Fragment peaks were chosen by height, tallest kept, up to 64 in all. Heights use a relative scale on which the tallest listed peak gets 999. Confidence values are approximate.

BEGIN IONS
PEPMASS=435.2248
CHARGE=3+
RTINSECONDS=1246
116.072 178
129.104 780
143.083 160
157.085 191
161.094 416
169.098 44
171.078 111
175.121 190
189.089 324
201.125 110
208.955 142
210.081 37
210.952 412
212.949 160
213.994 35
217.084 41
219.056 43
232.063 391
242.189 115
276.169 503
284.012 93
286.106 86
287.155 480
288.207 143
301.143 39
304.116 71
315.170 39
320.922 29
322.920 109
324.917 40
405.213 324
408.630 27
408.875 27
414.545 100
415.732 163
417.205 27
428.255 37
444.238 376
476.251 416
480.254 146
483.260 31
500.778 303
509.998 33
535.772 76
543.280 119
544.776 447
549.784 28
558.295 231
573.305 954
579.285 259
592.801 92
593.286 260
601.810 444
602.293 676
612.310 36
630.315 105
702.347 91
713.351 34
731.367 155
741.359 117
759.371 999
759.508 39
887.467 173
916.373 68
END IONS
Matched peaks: 759.371 is y7+ | 573.305 is y5+ | 276.169 is y2+ | 287.155 is y5++ | 601.810 is y11++ | 161.094 is a2+ | 476.251 is y4+ | 444.238 is y8++ | 405.213 is y3+ | 189.089 is b2+ | 500.778 is y9++ | 558.295 is y10++ | 175.121 is y1+ | 887.467 is y8+ | 731.367 is b7+ | 741.359 is y7-H2O+ | 242.189 is internal-LK | 171.078 is b2-H2O+ | 592.801 is y11-H2O++ | 702.347 is y6+ | 286.106 is b3-H2O+ | 304.116 is b3+ | 169.098 is internal-PA | 315.170 is internal-KGE | 428.255 is internal-LKGE | 713.351 is b7-H2O+ | 549.784 is y10-NH3++ | 417.205 is b4+
Best hit: TSDLKGEPAETR
Certainty: 99%
Modified residues: none
Molecular formula: C53H90N16O22
Calculated monoisotopic mass: 1302.6416 Da
Mass error: +8.4 ppm
Explained intensity: 56%
From protein: Phosphatase and actin regulator 2 (PHACTR2, O75167)
Location: 288-299
Protein's organism: Homo sapiens

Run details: The biological material was derived from Homo sapiens. Ion dissociation was performed by HCD.